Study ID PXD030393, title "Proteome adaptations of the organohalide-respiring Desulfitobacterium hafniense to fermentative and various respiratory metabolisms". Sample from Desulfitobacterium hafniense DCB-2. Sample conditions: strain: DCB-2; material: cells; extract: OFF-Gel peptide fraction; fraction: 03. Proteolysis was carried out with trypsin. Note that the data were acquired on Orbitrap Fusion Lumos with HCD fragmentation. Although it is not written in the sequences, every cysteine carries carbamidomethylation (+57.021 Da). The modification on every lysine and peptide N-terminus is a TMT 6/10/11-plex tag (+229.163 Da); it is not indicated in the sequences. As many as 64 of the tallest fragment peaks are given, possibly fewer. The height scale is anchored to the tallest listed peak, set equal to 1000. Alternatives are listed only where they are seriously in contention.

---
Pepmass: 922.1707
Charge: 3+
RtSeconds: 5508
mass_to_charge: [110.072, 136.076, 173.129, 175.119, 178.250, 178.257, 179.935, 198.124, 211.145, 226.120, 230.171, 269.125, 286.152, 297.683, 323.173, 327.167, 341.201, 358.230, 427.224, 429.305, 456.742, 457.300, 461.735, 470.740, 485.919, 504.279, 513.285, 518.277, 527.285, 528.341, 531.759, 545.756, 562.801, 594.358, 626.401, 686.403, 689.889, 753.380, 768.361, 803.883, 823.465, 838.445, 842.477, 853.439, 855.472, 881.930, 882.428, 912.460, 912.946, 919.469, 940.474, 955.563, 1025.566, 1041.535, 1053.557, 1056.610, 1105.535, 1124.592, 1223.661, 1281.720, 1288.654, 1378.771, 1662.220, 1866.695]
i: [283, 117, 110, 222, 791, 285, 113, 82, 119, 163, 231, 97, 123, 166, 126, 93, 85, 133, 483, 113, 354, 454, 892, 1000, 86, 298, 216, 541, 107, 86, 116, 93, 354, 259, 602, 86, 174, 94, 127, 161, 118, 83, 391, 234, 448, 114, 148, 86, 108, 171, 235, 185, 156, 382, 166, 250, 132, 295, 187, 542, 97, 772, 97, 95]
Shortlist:
1. AGVHSGDSIAVYPPQTLSEPLIQR, 0.99
Mods: only the fixed ones | Molecular formula: C120[13C]4H199N32[15N]O38 | Calculated mass: 2763.4758 Da | Precursor error: +5.2 ppm | Share of listed intensity explained: 67% | Bonds covered: 16 of 23 | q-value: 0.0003 | Species: Desulfitobacterium hafniense
Assigned peaks: 175.12 (y1), 626.40 (y5), 842.48 (y7), 955.56 (y8), 1056.61 (y9), 1281.72 (y11), 1378.77 (y12), 689.89 (y12++), 358.23 (b2), 457.30 (b3), 594.36 (b4), 297.68 (b4++), 341.20 (b5++), 853.44 (b7), 427.22 (b7++), 940.47 (b8), 470.74 (b8++), 1053.56 (b9), 527.29 (b9++), 1124.59 (b10), 562.80 (b10++), 1223.66 (b11), 286.15 (y2-NH3), 461.74 (b8-H2O++), 518.28 (b9-H2O++), 429.31 (a3), 1025.57 (a9), 198.12 (int(PQ-CO)), 211.15 (int(PL)), 226.12 (int(PQ)), 323.17 (int(PPQ)), 327.17 (int(PQT)), 110.07 (Imm-H), 136.08 (Imm-Y), 230.17 (intact tag)